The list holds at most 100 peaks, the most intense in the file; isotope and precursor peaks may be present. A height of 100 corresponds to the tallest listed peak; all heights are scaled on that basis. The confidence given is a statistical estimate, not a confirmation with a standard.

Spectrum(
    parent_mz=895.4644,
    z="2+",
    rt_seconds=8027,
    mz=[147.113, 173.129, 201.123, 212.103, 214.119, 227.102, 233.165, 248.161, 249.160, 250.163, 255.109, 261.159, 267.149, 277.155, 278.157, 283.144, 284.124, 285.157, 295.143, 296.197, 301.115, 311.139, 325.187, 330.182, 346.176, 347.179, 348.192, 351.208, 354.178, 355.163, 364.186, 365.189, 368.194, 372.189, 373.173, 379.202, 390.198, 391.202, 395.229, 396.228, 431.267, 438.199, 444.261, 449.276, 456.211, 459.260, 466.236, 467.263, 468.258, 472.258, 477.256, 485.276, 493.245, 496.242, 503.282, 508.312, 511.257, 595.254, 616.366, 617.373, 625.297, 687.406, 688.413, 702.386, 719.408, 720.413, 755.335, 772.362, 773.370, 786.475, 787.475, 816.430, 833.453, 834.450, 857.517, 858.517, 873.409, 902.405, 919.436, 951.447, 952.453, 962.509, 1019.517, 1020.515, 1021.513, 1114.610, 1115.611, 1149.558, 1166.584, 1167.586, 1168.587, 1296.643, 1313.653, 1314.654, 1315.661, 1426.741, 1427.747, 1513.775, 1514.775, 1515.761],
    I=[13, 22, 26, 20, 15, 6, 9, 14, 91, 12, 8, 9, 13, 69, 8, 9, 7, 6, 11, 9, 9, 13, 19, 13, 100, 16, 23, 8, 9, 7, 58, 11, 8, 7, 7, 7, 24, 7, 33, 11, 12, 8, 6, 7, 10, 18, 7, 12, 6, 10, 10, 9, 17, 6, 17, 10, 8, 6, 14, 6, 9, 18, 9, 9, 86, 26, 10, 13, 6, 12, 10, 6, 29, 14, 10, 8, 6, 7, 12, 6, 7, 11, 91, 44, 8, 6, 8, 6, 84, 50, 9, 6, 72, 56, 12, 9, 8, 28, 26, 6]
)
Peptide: YLSIFFGENPNIFTK (confidence 0.99)
Mods: none
Elemental formula: C87H124N18O23
Monoisotopic mass: 1788.9087 Da
Explained intensity: 72%
Cleavages seen: 11 of 14
Protein match: KAP NTPase domain-containing protein (Bd0194, Q6MR98)
Residues: 221-235
Neutral mass: 1788.914 Da
Peak assignments:
| m/z | ion |
|---|---|
| 147.113 | y1 |
| 248.161 | y2 |
| 395.229 | y3 |
| 508.312 | y4 |
| 719.408 | y6 |
| 833.453 | y7 |
| 1019.517 | y9 |
| 1166.584 | y10 |
| 1313.653 | y11 |
| 1426.741 | y12 |
| 1513.775 | y13 |
| 277.155 | b2 |
| 364.186 | b3 |
| 702.386 | y6-NH3 |
| 816.430 | y7-NH3 |
| 1149.558 | y10-NH3 |
| 346.176 | b3-H2O |
| 459.260 | b4-H2O |
| 249.160 | a2 |
| 173.129 | LS-CO internal |
| 201.123 | LS internal |
| 212.103 | NP internal |
| 233.165 | IF-CO internal |
| 261.159 | IF internal |
| 267.149 | FF-CO internal |
| 295.143 | FF internal |
| 301.115 | GEN internal |
| 325.187 | PNI internal |
| 330.182 | SIF-H2O internal |
| 348.192 | SIF internal |
| 472.258 | PNIF internal |
| 250.163 | a2 iso1 |
| 278.157 | b2 iso1 |
| 347.179 | b3-H2O iso1 |
| 365.189 | b3 iso1 |
| 720.413 | y6 iso1 |
| 834.450 | y7 iso1 |
| 1020.515 | y9 iso1 |
| 1021.513 | y9 iso2 |
| 1167.586 | y10 iso1 |
| 1168.587 | y10 iso2 |
| 1314.654 | y11 iso1 |
| 1315.661 | y11 iso2 |
| 1427.747 | y12 iso1 |
| 1514.775 | y13 iso1 |

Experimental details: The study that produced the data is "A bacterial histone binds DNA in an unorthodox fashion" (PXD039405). Conditions of this sample: organism: Bdellovibrio bacteriovorus; material: cells; extract: whole cell extract; method: Q Exactive, HCD, 120 min gradient. The sample was digested using trypsin. Precursors were fragmented using HCD.